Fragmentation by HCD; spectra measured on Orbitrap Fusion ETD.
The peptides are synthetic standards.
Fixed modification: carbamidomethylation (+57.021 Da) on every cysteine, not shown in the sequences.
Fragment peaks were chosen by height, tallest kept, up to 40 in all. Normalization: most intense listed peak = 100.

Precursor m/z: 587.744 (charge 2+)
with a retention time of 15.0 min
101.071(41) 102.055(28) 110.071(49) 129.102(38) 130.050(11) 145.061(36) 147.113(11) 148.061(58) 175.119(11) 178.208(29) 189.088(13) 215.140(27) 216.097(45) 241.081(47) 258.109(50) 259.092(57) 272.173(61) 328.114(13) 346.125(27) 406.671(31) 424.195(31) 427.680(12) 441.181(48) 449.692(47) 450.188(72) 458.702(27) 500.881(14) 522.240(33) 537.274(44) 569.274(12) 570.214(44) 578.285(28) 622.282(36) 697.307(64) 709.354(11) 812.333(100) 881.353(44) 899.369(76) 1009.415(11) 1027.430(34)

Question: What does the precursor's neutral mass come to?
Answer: Mass (neutral) 1173.473 Da, computed as (m/z − 1.00728) × 2.

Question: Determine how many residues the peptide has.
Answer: The peptide has 11 residues.

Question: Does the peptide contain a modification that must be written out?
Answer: No.

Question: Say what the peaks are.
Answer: y1 +E at 148.061, b2 +SG at 145.061, b3 +A at 216.097, b5 +AH at 424.195, b6 +L at 537.274, b7 +C at 697.307, b8 +D at 812.333, b8^2 at 406.671, b9 +S at 899.369, b9^2 at 450.188, b10 +Q at 1027.430, y1-18 at 130.050, y2-18 at 258.109, y2-17 at 259.092, y3-17 at 346.125, b9-18 at 881.353, b9-18^2 at 441.181, b10-18 at 1009.415, imm Q at 101.071, imm E at 102.055, imm H at 110.071

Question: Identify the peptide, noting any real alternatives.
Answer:
* SGAAHLCDSQE, 0.99

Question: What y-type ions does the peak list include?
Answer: y1.